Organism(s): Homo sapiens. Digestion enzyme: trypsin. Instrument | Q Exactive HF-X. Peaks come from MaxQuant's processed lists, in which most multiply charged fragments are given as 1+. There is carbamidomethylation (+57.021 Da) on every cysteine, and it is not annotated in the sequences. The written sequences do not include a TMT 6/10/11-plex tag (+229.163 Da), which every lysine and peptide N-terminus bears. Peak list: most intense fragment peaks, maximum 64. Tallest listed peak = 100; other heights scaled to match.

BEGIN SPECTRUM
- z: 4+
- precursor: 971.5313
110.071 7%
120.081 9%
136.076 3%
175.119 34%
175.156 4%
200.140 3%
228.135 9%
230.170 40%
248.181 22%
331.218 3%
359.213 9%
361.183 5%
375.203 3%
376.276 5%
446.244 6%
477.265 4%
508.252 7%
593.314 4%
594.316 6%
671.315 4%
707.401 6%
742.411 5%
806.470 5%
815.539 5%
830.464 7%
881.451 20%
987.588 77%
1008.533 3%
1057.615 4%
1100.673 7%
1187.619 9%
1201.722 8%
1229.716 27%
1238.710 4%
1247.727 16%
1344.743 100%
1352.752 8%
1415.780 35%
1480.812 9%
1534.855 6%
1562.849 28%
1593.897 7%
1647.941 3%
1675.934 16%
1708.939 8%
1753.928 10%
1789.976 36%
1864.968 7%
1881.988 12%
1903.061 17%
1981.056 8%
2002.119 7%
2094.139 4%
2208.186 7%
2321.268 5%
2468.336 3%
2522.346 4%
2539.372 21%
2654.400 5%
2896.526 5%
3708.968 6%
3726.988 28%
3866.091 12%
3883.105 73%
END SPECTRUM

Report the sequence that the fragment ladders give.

Precursor record: m/z 971.5313 | charge 4+ | neutral mass 3882.096 Da.

Start at 19.018 (water plus a proton) and follow the y series from the C-terminus:
y1 175.119: +156.101 = R
y? 361.183: +186.064 = a gap that may be W, or A + D, or E + G (this step gives no order)
y? 508.252: +147.069 = F
y? 671.315: +163.063 = Y
y? 881.451: +210.136 = a gap that may be L/I + P (this step gives no order)
y? 1238.710: +357.259 = K(+229.16)
y? 1352.752: +114.042 = N
y? 1480.812: +128.060 = Q
y? 1593.897: +113.085 = L/I
y? 1753.928: +160.031 = C(+57.02)
y? 1881.988: +128.060 = Q
y? 1981.056: +99.068 = V
y? 2094.139: +113.083 = L/I
y? 2208.186: +114.047 = N
y? 2321.268: +113.082 = L/I
y? 2468.336: +147.068 = F
y? 2539.372: +71.036 = A
y? 2654.400: +115.028 = possibly D
y? 2896.526: +242.126 = a gap that may be E + L/I (this step gives no order)
What is left from the last y ion to MH+: 986.58 = a gap, not read here

b ions: N-terminus first, starting mass one proton (1.007):
b1 359.213: +358.206 = E with the terminal +229.16
b3 815.539: +456.326 = a gap that may be K(+229.16) + V (this step gives no order)
b5 987.588: +172.049 = a gap that may be D + G (this step gives no order)
b6 1100.673: +113.085 = L/I
b7 1229.716: +129.043 = E
b8 1344.743: +115.027 = possibly D
b9 1415.780: +71.037 = A
b10 1562.849: +147.069 = F
b11 1675.934: +113.085 = L/I
b12 1789.976: +114.042 = N
b13 1903.061: +113.085 = L/I
b14 2002.119: +99.058 = V
b? 3708.968: +1706.849 = a gap, not read here
From the last b ion up to MH+ less water: 156.12 = R

That gives E<456.326><172.049>LE<115.027>AFLNLVQCLQNK<210.136>YF<186.064>R; these steps do not settle the rest. L is written for L/I.

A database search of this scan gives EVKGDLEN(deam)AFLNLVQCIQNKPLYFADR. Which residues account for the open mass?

456.326: VK(tmt), 456.326 by calculation
172.049: GD, 172.048 by calculation
115.027: N(deam), 115.027 by calculation
210.136: PL, 210.137 by calculation
186.064: AD, 186.064 by calculation
Calculated mass 3882.096 Da; observed 3882.096 Da.

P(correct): 99%
Fragment assignments: 175.119 y1, 361.183 y3, 508.252 y4, 671.315 y5, 881.451 y7, 1238.710 y8, 1352.752 y9, 1480.812 y10, 1593.897 y11, 1753.928 y12, 1881.988 y13, 1981.056 y14, 2094.139 y15, 2208.186 y16, 2321.268 y17, 2468.336 y18, 2539.372 y19, 2654.400 y20, 2896.526 y22, 359.213 b1, 815.539 b3, 987.588 b5, 1100.673 b6, 1229.716 b7, 1344.743 b8, 1415.780 b9, 1562.849 b10, 1675.934 b11, 1789.976 b12, 1903.061 b13, 2002.119 b14, 3708.968 b26, 1864.968 y13-NH3, 2522.346 y19-NH3, 331.218 a1, 1201.722 a7, 1534.855 a10, 1647.941 a11, 3883.105 parent, 200.140 internal LN-CO, 228.135 internal LN, 375.203 internal FLN, 120.081 F immonium, 136.076 Y immonium, 230.170 cleaved tag